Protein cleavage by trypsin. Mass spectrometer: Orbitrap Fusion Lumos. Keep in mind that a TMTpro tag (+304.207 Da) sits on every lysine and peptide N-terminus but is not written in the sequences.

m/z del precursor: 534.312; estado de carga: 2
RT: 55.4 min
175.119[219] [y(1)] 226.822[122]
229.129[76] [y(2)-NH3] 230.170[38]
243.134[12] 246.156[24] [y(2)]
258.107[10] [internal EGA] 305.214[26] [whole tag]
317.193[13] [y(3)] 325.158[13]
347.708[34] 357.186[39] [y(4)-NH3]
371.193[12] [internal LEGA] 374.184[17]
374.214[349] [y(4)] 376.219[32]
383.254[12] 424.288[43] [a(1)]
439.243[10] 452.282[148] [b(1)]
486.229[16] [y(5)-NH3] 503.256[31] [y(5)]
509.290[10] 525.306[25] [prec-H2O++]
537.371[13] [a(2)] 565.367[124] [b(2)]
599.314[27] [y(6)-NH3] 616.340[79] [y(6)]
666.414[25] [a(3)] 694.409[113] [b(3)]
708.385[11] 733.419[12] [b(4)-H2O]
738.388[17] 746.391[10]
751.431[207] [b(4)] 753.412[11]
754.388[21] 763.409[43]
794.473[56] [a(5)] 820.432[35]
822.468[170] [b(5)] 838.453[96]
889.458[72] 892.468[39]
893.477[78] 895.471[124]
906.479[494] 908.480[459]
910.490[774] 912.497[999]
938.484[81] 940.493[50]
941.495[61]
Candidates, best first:
1) FLEGAAR - 0.99
Monoisotopic mass: 1066.6096 Da
Observed mass: 1066.609 Da
Order not fixed by the main ion series: none